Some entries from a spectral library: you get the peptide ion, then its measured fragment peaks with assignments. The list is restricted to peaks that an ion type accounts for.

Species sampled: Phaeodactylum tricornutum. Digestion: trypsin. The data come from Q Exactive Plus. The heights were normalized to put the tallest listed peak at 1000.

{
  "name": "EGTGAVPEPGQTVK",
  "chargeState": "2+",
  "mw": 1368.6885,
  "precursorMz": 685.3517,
  "masses": [101.071, 102.055, 129.065, 129.102, 147.112, 159.075, 169.060, 187.070, 199.107, 212.102, 227.102, 228.133, 230.112, 269.123, 270.107, 283.138, 287.133, 288.114, 324.154, 327.128, 329.180, 347.228, 381.175, 384.186, 386.202, 388.180, 398.165, 416.175, 428.230, 483.253, 487.249, 497.233, 509.233, 515.243, 532.309, 610.281, 611.349, 629.358, 740.386, 758.403, 837.442, 855.452, 954.521, 1025.554],
  "heights": [23, 31, 27, 36, 40, 69, 31, 45, 31, 32, 69, 32, 96, 28, 63, 116, 69, 18, 23, 344, 23, 38, 45, 56, 28, 37, 396, 140, 46, 70, 57, 115, 48, 29, 18, 30, 61, 880, 29, 35, 47, 1000, 117, 24],
  "assignment": ["imm Q", "a1", "internal-GA", "y1-H2O", "y1", "a2", "b2-H2O", "b2", "internal-PE-CO", "internal-QT-H2O", "internal-PE", "internal-GAV", "internal-QT", "internal-GQT-H2O", "b3-H2O", "internal-PGQ", "internal-GQT", "b3", "internal-PEP", "b4-H2O", "internal-QTV", "y3", "internal-PEPG", "internal-PGQT", "internal-GQTV", "a5", "b5-H2O", "b5", "y8^2", "internal-PGQTV", "a6", "b6-H2O", "internal-PEPGQ", "b6", "y5", "internal-PEPGQT", "y6-H2O", "y6", "y7-H2O", "y7", "y8-H2O", "y8", "y9", "y10"]
}
How sure: secure, 99%

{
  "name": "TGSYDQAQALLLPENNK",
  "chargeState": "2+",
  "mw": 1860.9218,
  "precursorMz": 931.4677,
  "masses": [129.102, 130.086, 136.075, 147.112, 159.076, 200.102, 223.107, 227.102, 227.176, 228.097, 244.092, 246.108, 251.101, 261.154, 279.097, 298.211, 341.145, 358.171, 366.129, 375.198, 455.187, 504.241, 506.189, 524.199, 583.282, 584.267, 601.293, 634.244, 696.366, 697.351, 705.284, 714.377, 723.292, 827.456, 904.388, 922.388, 940.544, 1122.617, 1139.634, 1148.553, 1210.670, 1453.769],
  "heights": [159, 23, 236, 58, 73, 52, 22, 46, 16, 44, 48, 47, 19, 43, 18, 18, 80, 46, 20, 116, 47, 21, 20, 47, 40, 119, 1000, 21, 22, 22, 43, 240, 22, 89, 19, 16, 64, 45, 41, 42, 52, 36],
  "assignment": ["y1-H2O", "y1-NH3", "imm Y", "y1", "b2", "internal-QA", "internal-SY-CO", "internal-PE", "internal-LL", "b3-H2O", "internal-DQ", "b3", "internal-SY", "y2", "internal-YD", "internal-ALL", "internal-PEN", "y3-NH3", "internal-SYD", "y3", "internal-PENN", "y4", "b5-H2O", "b5", "y5-H2O", "y5-NH3", "y5", "b6-H2O", "y6-H2O", "y6-NH3", "b7-H2O", "y6", "b7", "y7", "b9-H2O", "b9", "y8", "y10-NH3", "y10", "b11", "y11", "y13"]
}
How sure: secure, 99%